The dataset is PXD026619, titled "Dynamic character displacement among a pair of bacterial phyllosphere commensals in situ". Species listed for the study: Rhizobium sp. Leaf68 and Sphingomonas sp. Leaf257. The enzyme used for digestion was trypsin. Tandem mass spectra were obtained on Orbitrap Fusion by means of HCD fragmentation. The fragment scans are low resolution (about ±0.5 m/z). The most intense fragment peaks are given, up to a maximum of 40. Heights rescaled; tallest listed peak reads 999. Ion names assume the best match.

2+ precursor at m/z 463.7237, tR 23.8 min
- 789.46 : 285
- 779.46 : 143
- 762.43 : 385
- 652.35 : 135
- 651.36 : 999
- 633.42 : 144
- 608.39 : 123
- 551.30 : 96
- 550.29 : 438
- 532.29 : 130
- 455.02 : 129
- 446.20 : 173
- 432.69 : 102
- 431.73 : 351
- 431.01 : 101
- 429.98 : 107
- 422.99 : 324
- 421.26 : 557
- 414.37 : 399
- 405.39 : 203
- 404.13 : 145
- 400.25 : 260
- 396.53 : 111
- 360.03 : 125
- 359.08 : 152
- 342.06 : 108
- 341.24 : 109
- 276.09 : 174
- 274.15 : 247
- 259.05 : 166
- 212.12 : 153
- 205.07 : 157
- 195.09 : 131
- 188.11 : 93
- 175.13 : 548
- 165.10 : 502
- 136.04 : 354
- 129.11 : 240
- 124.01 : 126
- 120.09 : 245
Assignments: 175.13 y1; 550.29 y4; 651.36 y5; 779.46 y6; 276.09 b2; 532.29 y4-H2O; 762.43 y6-NH3; 259.05 b2-NH3; 120.09 a1; 455.02 p-H2O 2+; 136.04 imm(Y); 551.30 y4 M+1; 652.35 y5 M+1
ID: M(+15.99)KTPDYR
ID confidence: more likely than not, 80%
Next best: none in contention